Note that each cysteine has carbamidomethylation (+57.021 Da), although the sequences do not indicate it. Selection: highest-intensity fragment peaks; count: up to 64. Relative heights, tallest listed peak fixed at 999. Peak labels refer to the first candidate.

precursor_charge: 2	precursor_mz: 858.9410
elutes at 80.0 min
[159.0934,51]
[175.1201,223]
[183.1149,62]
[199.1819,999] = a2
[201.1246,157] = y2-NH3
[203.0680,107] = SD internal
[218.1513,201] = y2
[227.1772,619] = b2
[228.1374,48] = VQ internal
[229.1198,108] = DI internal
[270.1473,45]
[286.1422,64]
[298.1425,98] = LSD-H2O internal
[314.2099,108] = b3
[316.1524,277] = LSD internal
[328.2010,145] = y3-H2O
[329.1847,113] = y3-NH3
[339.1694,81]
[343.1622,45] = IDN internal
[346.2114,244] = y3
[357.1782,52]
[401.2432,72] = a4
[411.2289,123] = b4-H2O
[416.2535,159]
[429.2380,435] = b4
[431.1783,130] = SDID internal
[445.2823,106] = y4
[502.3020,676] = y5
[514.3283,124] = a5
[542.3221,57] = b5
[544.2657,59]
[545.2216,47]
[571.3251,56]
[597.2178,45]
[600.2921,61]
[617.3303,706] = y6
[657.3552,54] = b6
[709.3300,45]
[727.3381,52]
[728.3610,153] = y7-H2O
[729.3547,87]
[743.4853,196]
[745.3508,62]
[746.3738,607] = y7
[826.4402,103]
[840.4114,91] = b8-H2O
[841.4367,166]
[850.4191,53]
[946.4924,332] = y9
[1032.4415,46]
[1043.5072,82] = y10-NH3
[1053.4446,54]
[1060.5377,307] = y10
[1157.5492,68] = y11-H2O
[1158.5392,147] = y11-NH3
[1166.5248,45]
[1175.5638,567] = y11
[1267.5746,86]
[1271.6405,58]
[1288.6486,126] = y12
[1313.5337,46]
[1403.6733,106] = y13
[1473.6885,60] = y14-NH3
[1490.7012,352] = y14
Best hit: LLSDIDNSIEN(deam)GVQAK
Match probability: 99%
PTMs: deamidation on N11; Molecular formula: C72H121N19O29; Theoretical neutral mass: 1715.8578 Da; Precursor mass error: +5.6 ppm; Backbone bonds with an ion: 12 of 15; Precursor neutral mass: 1715.867 Da

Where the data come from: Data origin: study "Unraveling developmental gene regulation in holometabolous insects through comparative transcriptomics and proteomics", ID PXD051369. The material is from Bombyx mori. Sample details: material: whole animal; time: egg, freshly laid (white); stage: egg. Cleavage enzyme: trypsin. Instrument used: Orbitrap Exploris 480. Fragmentation used: HCD.